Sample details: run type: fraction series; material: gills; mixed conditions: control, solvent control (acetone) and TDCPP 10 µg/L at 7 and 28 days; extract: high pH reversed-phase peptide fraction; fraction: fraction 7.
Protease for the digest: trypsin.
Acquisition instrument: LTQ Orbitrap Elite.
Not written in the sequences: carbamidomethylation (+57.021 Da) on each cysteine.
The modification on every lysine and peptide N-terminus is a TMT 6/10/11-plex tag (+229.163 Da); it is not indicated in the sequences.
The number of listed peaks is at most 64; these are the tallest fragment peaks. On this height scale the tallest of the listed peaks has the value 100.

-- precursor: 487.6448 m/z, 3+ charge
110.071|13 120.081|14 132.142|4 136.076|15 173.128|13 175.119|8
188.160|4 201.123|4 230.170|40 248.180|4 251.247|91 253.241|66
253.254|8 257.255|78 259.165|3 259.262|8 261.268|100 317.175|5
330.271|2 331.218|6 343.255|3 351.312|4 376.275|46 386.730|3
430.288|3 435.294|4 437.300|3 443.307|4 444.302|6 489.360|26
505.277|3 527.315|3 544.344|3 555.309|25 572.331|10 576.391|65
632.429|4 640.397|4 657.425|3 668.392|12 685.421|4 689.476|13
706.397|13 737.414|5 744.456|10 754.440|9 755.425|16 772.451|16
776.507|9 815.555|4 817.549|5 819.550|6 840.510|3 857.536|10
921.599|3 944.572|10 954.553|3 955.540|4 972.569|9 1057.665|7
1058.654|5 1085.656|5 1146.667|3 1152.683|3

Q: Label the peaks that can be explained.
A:
- y(1)+, 376.275
- y(2)+, 489.360
- y(3)+, 576.391
- y(4)+, 689.476
- y(5)+, 776.507
- b(3)+, 572.331
- b(4)+, 685.421
- b(5)+, 772.451
- b(5)++, 386.730
- b(7)+, 972.569
- b(8)+, 1085.656
- b(3)-NH3+, 555.309
- b(4)-NH3+, 668.392
- b(5)-H2O+, 754.440
- b(5)-NH3+, 755.425
- b(7)-H2O+, 954.553
- b(7)-NH3+, 955.540
- a(3)+, 544.344
- a(4)+, 657.425
- a(5)+, 744.456
- a(7)+, 944.572
- intact tag, 230.170

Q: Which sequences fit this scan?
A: RGELSLSLK
Chance of being right: 99%

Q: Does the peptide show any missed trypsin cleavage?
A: No cut occurred after R1, so the count is 1.

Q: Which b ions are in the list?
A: b3, b4, b5, b7 and b8.

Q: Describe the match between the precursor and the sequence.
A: Error in ppm: -0.2 (calculated m/z 487.6449).